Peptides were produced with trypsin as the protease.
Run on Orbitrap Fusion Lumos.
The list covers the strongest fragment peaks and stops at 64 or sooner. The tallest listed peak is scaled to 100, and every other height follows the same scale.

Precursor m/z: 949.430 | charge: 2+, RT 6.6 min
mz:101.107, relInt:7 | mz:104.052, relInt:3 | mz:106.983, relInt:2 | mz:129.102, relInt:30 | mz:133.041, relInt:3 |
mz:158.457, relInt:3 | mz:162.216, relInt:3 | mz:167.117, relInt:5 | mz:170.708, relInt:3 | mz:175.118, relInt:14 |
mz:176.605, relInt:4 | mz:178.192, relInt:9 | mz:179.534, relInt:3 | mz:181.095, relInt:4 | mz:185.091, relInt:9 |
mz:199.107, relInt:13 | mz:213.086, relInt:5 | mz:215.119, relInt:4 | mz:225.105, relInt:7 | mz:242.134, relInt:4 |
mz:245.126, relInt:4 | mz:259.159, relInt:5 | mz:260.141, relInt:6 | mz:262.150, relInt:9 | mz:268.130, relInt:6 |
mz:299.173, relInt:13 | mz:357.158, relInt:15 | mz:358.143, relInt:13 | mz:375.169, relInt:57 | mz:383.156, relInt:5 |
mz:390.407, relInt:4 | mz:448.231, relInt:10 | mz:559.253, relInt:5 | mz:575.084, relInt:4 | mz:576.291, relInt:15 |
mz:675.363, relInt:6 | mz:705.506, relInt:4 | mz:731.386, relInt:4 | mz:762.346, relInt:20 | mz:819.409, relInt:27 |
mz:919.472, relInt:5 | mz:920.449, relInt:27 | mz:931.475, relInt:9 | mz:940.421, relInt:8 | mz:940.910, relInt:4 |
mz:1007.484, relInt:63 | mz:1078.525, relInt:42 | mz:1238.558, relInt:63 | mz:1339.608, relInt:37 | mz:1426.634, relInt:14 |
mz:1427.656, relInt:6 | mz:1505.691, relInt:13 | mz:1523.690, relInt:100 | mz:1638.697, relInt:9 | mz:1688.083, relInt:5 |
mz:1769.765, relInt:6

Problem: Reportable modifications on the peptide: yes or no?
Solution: Yes, this peptide carries carbamidomethylation on C7.

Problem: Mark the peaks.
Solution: 1523.690 [y14]; 1238.558 [y11]; 1007.484 [y9]; 375.169 [b3]; 1078.525 [y10]; 1339.608 [y12]; 920.449 [y8]; 819.409 [y7]; 762.346 [y14^2+]; 357.158 [b3-18]; 576.291 [y4]; 1426.634 [y13]; 175.118 [y1]; 358.143 [b3-17]; 1505.691 [y14-18]; 448.231 [y3]; 262.150 [y2]; 1638.697 [y15]; 185.091 [int PS]; 940.421 [parent-18^2+]; 101.107 [a1]; 260.141 [b2]; 675.363 [y5]; 1769.765 [y16]; 559.253 [b5]; 213.086 [int DP]; 940.910 [parent-17^2+]; 245.126 [y2-17]; 242.134 [b2-18]; 133.041 [Imm-C(cam)]; 104.052 [Imm-M]

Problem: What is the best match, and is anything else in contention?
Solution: KMDPSTC[+57.0215]ASTGSVQWSR (prob. 99%)